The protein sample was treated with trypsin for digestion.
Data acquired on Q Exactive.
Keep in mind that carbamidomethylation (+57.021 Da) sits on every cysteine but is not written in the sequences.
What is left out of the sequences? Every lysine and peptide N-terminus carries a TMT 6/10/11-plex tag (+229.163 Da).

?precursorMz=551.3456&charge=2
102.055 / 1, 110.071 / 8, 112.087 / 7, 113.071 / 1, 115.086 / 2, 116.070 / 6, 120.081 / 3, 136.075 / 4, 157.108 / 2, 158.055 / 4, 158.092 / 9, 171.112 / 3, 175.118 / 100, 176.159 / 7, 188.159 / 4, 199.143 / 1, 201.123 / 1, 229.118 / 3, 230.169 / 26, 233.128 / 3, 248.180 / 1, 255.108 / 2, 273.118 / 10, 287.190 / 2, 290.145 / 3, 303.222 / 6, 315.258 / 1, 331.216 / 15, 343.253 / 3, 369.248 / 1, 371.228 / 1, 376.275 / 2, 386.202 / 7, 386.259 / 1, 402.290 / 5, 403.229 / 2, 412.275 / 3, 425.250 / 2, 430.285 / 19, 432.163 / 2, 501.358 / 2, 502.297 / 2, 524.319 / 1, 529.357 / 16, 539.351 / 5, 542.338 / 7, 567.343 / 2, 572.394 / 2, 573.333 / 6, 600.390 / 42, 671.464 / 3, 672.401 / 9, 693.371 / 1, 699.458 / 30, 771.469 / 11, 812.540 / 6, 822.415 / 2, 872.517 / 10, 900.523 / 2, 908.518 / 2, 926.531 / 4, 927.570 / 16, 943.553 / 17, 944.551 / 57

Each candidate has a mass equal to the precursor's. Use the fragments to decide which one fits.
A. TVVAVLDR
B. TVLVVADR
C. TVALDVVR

Answer: A
Matched b and y ions: 14 for A, 8 for B and 6 for C.

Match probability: 0.99
Ion assignments:
y1	175.118
y2	290.145
y3	403.229
y4	502.297
y5	573.333
y6	672.401
y7	771.469
b1	331.216
b2	430.285
b3	529.357
b4	600.390
b5	699.458
b6	812.540
b7	927.570
y1-H2O	157.108
y1-NH3	158.092
y2-NH3	273.118
y3-NH3	386.202
b2-H2O	412.275
a1	303.222
a2	402.290
a3	501.358
a4	572.394
a5	671.464
precursor-H2O++	542.338
internal VA	171.112
internal VV	199.143
internal LD-CO	201.123
internal LD	229.118
internal VVAV	369.248
imm. R-NH3	112.087
tag ion	230.169